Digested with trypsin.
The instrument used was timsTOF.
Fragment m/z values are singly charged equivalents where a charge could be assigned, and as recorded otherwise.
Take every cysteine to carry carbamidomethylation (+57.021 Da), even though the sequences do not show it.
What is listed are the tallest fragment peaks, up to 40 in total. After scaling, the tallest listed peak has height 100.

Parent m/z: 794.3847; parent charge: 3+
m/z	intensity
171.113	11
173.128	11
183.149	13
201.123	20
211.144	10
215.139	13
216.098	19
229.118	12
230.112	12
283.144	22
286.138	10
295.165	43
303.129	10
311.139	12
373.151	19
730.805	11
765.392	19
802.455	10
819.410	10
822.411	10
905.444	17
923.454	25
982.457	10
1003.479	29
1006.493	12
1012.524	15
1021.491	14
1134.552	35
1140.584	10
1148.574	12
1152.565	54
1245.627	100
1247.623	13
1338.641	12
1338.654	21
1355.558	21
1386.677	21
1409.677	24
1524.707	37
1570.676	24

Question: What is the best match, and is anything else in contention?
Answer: AVTLHDQGTTQWADLSSQFYL
Est. probability: 0.99
Close rivals: -

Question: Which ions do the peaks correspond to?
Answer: 171.113: b2+, 295.165: y2+, 303.129: internal-SSQ, 373.151: internal-WAD, 765.392: b7+, 822.411: b8+, 905.444: b9-H2O+, 923.454: b9+, 1006.493: b10-H2O+, 1134.552: b11-H2O+, 1152.565: b11+, 1338.641: b12+, 1409.677: b13+, 1524.707: b14+

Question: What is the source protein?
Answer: Ubiquitin-like modifier-activating enzyme 1 (Uba1, Q02053), residues 98 to 118.

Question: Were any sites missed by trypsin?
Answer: Zero missed sites.